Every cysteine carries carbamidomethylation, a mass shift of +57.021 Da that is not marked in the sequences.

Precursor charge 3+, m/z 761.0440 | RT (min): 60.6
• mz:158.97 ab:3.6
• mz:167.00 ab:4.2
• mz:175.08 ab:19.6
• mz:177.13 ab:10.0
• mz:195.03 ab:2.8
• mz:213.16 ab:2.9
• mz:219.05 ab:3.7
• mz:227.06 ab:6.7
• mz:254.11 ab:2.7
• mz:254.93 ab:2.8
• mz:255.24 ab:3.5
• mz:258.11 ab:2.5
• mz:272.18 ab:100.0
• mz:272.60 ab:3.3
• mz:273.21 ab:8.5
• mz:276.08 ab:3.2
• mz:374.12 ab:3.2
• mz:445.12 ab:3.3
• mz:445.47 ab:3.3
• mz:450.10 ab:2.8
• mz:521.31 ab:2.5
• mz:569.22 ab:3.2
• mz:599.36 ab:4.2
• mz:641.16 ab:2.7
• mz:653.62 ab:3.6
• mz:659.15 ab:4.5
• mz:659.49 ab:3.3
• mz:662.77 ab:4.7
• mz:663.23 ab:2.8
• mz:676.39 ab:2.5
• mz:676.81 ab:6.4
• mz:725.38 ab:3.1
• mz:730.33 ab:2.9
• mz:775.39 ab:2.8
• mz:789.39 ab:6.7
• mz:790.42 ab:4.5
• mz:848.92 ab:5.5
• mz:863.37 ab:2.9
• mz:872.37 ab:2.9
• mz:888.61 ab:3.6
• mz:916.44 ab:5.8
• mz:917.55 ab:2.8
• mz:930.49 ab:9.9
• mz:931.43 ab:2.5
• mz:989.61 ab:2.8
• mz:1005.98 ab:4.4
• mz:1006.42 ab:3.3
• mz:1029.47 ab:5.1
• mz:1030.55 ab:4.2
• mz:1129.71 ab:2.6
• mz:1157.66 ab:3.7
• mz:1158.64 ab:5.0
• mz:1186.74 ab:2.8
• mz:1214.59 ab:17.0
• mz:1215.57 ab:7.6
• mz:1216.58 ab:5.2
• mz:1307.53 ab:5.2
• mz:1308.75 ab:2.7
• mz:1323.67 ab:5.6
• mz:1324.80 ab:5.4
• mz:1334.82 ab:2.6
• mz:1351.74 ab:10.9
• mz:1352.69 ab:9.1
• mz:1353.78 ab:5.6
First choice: RAELEMWLQGHPEFAVDPR (99%)
Mods: none
Protein match: Chromodomain-helicase-DNA-binding protein 8 (CHD8, Q9HCK8)
Protein's organism: Homo sapiens
What each peak is: y2 272.18; y1 175.08; b10 1214.59; b11 1351.74; y8 930.49; b11+i 1352.69; b10+i 1215.57; b13²⁺ 789.39; b7 916.44; b8 1029.47; b8+i 1030.55; b5 599.36; b9 1157.66; b6 730.33; b7+i 917.55; b11²⁺ 676.39; y8+i 931.43

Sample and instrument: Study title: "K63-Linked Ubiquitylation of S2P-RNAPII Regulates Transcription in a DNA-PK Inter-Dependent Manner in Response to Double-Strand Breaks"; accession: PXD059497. organism=Homo sapiens. Recorded for this sample: strain: U2OS; material: cell lysate immunoprecipitate; treatment: neocarzinostatin; time: 30 min; antibody: S2P-RNAPII; extract: immunoprecipitation, on-bead digestion. Protease used: trypsin. Fragmentation: HCD; instrument: Orbitrap Fusion Lumos. The fragment scans are low resolution (about ±0.5 m/z).